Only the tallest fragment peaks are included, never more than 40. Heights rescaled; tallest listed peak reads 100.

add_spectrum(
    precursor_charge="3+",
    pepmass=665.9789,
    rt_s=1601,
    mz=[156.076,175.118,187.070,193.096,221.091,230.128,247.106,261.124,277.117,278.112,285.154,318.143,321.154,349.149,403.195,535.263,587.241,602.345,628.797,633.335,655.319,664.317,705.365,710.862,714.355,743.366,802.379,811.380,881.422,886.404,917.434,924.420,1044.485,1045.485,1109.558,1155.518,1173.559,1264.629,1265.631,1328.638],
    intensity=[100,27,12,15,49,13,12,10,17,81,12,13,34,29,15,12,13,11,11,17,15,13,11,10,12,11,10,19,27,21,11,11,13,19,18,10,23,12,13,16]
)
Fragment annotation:
m/z 156.076: y1
m/z 193.096: a2
m/z 221.091: b2
m/z 261.124: int(M(+15.99)L)
m/z 278.112: b3
m/z 285.154: int(GVQ)
m/z 321.154: a4
m/z 349.149: b4
m/z 655.319: y5-H2O
m/z 714.355: y12(2+)
m/z 881.422: y7
m/z 1044.485: y8
m/z 1155.518: y9-NH3
m/z 1264.629: y11-CH4SO
m/z 1265.631: y11-CH4SO iso1
m/z 1328.638: y11
Candidates, best first:
  YGGAYGVGVQYAHEM(+15.99)LKH (confidence 90%)
Modified residues: oxidation on M15; Cleavages seen: 8 of 17; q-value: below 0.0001; From protein: Isochorismatase hydrolase (Fjoh_4273, A5FBY8); Position in protein: 212-229; Species: Flavobacterium johnsoniae; Order not shown by the fragments: Y1-G2, Y5-G6, G8-Q10, A12-K17

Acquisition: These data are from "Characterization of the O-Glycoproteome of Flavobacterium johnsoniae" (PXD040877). The sample analysed here came from Flavobacterium johnsoniae UW101. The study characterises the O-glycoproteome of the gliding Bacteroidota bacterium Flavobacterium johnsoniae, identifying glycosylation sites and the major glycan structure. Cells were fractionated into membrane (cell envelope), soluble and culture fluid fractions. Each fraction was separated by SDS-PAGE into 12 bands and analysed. Sample conditions: strain: UW101; material: soluble fraction; extract: SDS-PAGE gel bands, trypsin digest. The digestion used trypsin. Mass spectrometer: Orbitrap Fusion Lumos.